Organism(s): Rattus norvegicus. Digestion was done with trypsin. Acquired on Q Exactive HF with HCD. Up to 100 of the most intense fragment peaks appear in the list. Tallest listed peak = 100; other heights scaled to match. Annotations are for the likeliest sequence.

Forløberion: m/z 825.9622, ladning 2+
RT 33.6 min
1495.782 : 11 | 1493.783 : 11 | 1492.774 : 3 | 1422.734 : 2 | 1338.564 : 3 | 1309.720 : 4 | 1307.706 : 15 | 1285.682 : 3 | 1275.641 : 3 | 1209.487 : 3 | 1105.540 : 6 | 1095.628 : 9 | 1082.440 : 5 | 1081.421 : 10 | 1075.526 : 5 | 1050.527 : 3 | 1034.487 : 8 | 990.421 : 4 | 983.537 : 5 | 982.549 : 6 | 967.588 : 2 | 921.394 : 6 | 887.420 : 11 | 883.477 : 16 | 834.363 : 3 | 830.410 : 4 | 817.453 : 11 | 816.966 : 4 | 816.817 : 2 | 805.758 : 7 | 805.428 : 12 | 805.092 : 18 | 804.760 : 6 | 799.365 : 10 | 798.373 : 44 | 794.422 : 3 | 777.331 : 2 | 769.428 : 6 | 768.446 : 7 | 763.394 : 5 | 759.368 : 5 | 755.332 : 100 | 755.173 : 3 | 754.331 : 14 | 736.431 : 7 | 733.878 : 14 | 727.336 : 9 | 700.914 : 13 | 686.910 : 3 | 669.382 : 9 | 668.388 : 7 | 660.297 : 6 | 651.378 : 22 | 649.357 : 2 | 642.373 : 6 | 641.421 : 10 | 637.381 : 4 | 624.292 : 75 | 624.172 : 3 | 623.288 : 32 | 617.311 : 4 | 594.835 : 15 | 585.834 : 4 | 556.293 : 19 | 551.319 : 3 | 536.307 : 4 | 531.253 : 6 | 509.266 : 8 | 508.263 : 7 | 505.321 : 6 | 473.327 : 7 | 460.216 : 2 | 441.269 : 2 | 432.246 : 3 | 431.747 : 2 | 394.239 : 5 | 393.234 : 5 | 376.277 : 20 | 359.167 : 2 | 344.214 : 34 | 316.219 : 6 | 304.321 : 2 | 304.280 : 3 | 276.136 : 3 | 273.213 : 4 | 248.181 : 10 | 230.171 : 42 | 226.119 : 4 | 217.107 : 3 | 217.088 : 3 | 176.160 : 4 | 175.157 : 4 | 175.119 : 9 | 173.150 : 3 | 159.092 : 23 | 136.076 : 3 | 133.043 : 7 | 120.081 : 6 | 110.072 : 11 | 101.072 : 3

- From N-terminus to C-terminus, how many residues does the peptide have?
  A total of 10 residues.

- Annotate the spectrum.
  376.28,y1 +K(+229.16)
505.32,y2 +E
668.39,y3 +Y
883.48,y5 +SQ
982.55,y6 +V
1095.63,y7 +L
1307.71,y9 +PD
344.21,b1 +(+229.16)-N
441.27,b2 +P
556.29,b3 +D
669.38,b4 +L
768.45,b5 +V
983.54,b7 +SQ
1275.64,b9 +YE
651.38,b4-18
316.22,a1
816.97,parent-18(2+)
817.45,parent-17(2+)
101.07,imm(Q)
136.08,imm(Y)
230.17,whole tag

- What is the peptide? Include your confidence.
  {"(+229.16)-NPDLVSQYEK(+229.16)": "very strong"}

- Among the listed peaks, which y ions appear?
  y1, y2, y3, y5, y6, y7 and y9.